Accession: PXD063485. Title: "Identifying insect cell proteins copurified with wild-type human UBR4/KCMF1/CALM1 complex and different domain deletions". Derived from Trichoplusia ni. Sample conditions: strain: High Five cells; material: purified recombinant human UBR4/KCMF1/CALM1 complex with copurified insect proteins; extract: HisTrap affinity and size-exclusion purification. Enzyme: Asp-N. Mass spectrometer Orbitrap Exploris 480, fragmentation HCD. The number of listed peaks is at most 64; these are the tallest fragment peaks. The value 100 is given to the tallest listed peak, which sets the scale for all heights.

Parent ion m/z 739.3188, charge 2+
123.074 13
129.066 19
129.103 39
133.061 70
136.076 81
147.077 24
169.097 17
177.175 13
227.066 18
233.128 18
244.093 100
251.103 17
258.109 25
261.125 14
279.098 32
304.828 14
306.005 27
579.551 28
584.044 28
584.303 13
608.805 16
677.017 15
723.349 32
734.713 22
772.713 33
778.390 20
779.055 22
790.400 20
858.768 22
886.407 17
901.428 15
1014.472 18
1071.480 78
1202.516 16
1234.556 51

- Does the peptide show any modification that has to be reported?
  No.

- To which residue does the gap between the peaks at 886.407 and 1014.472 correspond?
  The spacing comes out at 128.065. That corresponds to glutamine (Q), residue mass 128.059.

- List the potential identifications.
  DQYGQYRYQEGA
How sure: 99%

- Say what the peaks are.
  244.093,b2
136.076,Y immonium
1071.480,y9
1234.556,y10
723.349,y6
258.109,y3-H2O
147.077,y2
129.066,y2-H2O
1014.472,y8
227.066,b2-NH3
886.407,y7
1202.516,b9

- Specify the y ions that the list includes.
  y2, y6, y7, y8, y9 and y10.

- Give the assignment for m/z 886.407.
  The peak at m/z 886.407 comes from y7, that is, the last 7 residues (YRYQEGA), charge 1+.

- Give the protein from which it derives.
  Trithorax group protein osa (LOC113499557, A0A7E5W5B5), residues 82 to 93.